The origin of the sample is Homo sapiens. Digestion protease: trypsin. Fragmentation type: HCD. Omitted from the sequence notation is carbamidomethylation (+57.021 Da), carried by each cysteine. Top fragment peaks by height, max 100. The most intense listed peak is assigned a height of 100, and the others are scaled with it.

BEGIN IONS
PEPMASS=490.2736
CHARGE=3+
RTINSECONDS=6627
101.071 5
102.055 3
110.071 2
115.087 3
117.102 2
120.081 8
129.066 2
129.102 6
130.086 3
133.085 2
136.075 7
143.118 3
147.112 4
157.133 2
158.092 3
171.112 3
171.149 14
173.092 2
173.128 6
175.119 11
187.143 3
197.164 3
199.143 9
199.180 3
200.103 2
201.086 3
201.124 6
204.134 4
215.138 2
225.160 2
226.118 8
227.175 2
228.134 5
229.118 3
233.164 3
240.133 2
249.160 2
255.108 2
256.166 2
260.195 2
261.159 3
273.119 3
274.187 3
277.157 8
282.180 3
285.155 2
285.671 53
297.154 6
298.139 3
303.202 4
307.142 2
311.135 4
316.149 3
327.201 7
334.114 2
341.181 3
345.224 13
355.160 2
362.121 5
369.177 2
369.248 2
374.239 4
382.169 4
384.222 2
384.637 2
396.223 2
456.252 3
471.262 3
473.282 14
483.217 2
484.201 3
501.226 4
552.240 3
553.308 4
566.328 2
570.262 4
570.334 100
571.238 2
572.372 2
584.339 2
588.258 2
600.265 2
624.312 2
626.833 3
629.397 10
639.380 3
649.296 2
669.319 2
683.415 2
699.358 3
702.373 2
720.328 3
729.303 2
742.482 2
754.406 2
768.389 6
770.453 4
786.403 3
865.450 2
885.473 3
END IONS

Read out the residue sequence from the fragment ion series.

Converting the precursor at m/z 490.2736 (3+) to neutral mass gives 1467.799 Da.

Stepping through the y ions from the C-terminus, beginning from water plus a proton (19.018):
y1 175.119: +156.101 = R
y2 274.187: +99.068 = V
y3 345.224: +71.037 = A
y4 473.282: +128.058 = Q
y5 570.334: +97.052 = P
y6 683.415: +113.081 = L/I
y7 770.453: +87.038 = S
y8 885.473: +115.020 = D
Gap between the last y ion and the whole peptide (MH+): 583.33 = unidentified residues

Reading the b ions from the N-terminus, with a proton (1.007) as the start:
b2 199.143: +198.136 = a mass that would fit V + V
b3 327.201: +128.058 = Q
b4 384.222: +57.021 = G
b5 471.262: +87.040 = S
b6 584.339: +113.077 = L/I
b7 699.358: +115.019 = D
b8 786.403: +87.045 = S

These steps get as far as [198.136]QGSLDSLPQAVR, leaving the gaps open. Each L may be isoleucine.

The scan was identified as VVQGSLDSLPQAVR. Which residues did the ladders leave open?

Gap 198.136 -> VV (198.137)
Its calculated mass is 1467.805 Da, and the precursor gives 1467.799.

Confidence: very strong
Fragment ions: {"immonium Q": 101.071, "int(AV-CO)": 143.118, "y1-NH3": 158.092, "int(AV)": 171.112, "a2": 171.149, "int(SL-CO)": 173.128, "y1": 175.119, "b2": 199.143, "int(QA)": 200.103, "int(SL)": 201.124, "int(PQ)": 226.118, "int(VQ)": 228.134, "int(LD)": 229.118, "int(QGS-H2O)": 255.108, "int(QGS)": 273.119, "y2": 274.187, "y5-NH3++": 277.157, "int(VQG)": 285.155, "y5++": 285.671, "int(PQA)": 297.154, "int(SLD-H2O)": 298.139, "int(SLD)": 316.149, "b3": 327.201, "y3": 345.224, "b4": 384.222, "int(PQAV)": 396.223, "y4-NH3": 456.252, "b5": 471.262, "y4": 473.282, "y5-NH3": 553.308, "b6-H2O": 566.328, "y5": 570.334, "b6": 584.339, "y12-H2O++": 626.833, "y6": 683.415, "b7": 699.358, "b8-H2O": 768.389, "y7": 770.453, "b8": 786.403, "y8": 885.473}
Probably co-isolated: EAQAAEELGVVAVGK (3+, m/z 490.93): y1 147.112, b2 201.086, y2 204.134, y3 303.202, y4 374.239, y6 572.372, b6 600.265, y7 629.397, b7 729.303, y8 742.482